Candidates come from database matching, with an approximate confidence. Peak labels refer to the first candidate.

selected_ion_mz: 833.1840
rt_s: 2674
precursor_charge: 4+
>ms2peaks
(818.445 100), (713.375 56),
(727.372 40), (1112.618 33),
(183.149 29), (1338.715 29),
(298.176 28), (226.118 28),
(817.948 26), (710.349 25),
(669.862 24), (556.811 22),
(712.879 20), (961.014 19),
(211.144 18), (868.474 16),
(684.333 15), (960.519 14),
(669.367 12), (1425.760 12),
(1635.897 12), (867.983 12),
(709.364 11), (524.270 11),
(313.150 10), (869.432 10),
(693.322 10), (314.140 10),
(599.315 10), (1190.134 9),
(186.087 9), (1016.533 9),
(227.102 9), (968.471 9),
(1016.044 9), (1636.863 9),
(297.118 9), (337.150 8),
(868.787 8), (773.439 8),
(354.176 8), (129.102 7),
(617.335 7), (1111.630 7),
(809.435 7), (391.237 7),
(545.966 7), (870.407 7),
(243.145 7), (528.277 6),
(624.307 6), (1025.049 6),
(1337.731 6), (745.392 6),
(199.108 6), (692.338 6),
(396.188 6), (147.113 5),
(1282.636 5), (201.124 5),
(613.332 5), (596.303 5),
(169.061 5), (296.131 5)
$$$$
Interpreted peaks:
129.102 y1-18
147.113 y1
183.149 int. PI-28
186.087 int. QG
199.108 int. PE-28
201.124 int. IS
211.144 int. PI
226.118 b2-17
227.102 int. PE
243.145 b2
298.176 int. PIS
313.150 int. PQS
354.176 b3-18
391.237 y3
524.270 int. PISPE
545.966 y14^3+
556.811 y9^2+
599.315 b5
617.335 y5
669.862 y11^2+
709.364 b6-18
710.349 b6-17
713.375 y12^2+
727.372 b6
773.439 y6
809.435 y14-18^2+
818.445 y14^2+
867.983 y15^2+
960.519 y17^2+
961.014 y17^2+ isotope
1016.044 y18-17^2+
1112.618 y9
1282.636 b12
1338.715 y11
1425.760 y12
1635.897 y14
Peptide: NKENLQPQSSGVQGQVPISPEPLQ(deam)RPEMLK
Est. probability: 90%
Precursor error: -0.5 ppm
Protein's organism: Homo sapiens
Observed mass: 3328.707 Da

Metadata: The material is from Homo sapiens. Digestion enzyme: trypsin. Fragmented using HCD.